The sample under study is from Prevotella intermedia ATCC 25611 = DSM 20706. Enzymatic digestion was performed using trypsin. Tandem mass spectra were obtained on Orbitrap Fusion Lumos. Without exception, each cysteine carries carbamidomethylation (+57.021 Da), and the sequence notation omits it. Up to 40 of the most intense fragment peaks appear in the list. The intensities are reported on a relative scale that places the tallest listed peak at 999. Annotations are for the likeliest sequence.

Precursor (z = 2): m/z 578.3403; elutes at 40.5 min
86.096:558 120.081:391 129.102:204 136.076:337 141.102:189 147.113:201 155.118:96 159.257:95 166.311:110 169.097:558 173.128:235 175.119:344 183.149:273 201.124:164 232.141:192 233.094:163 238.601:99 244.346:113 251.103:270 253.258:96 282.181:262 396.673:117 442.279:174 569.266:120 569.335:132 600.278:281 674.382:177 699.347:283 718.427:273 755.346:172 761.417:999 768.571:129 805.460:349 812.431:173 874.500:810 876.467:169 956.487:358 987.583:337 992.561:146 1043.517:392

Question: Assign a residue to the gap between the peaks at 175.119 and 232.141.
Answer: Subtraction gives 57.022, which matches the residue mass of glycine (G) (57.021).

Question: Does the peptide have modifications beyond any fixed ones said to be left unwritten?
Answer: The answer is no.

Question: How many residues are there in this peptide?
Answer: 11 residues in total.

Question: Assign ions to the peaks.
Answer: 86.096 is imm(L/I), 141.102 is a2, 169.097 is b2, 173.128 is IS-CO internal, 175.119 is y1, 201.124 is IS internal, 232.141 is y2, 282.181 is b3, 569.335 is precursor-H2O^2, 674.382 is y6, 761.417 is y7, 874.500 is y8, 987.583 is y9

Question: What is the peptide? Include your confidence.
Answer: APIISTLVEGR
P(correct): 0.99

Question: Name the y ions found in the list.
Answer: y1, y2, y6, y7, y8 and y9.

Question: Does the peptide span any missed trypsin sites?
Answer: Zero missed sites.